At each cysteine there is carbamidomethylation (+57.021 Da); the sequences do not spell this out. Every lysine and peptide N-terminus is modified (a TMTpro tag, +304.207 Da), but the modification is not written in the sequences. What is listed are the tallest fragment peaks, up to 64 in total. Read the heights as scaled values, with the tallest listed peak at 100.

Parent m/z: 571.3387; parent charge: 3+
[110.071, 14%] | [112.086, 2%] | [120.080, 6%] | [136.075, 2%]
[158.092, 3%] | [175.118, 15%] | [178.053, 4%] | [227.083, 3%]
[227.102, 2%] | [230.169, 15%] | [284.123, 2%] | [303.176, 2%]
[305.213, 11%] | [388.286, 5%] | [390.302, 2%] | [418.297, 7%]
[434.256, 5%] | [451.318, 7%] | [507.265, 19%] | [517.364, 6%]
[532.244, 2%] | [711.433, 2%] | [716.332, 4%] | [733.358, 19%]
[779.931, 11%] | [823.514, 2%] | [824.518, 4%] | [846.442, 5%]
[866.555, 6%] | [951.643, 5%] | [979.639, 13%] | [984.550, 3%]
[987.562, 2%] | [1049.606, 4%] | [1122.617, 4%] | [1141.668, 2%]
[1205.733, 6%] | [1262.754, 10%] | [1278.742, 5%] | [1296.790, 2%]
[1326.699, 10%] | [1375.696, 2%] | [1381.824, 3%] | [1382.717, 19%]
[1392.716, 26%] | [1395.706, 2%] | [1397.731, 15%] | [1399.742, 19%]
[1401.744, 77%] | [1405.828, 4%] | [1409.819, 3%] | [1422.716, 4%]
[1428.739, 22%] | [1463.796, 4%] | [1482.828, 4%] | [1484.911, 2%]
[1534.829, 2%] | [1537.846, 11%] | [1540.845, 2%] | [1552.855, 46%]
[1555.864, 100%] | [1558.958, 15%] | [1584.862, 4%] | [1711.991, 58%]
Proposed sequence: EKLPEGFQR
How sure: firm, 99%
PTMs: only the fixed ones
Molecular formula: C65[13C]14H128N16[15N]4O21
Theoretical neutral mass: 1710.9914 Da
Backbone bonds with an ion: 7 of 8
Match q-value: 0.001
Order not fixed by the main ion series: P4-E5
Explained peaks:
  112.086 immonium R-NH3
  120.080 immonium F
  158.092 y1-NH3
  175.118 y1
  303.176 y2
  305.213 intact tag
  434.256 b1
  507.265 y4
  716.332 y6-NH3
  733.358 y6
  846.442 y7
  866.555 b2
  951.643 a3
  979.639 b3
  1205.733 b5
  1262.754 b6
  1278.742 y8
  1381.824 a7
  1409.819 b7
  1711.991 precursor

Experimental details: Proteins were subjected to digestion with trypsin. Acquired on Orbitrap Exploris 480. Fragments with a clear isotope pattern were recalculated as singly charged ions.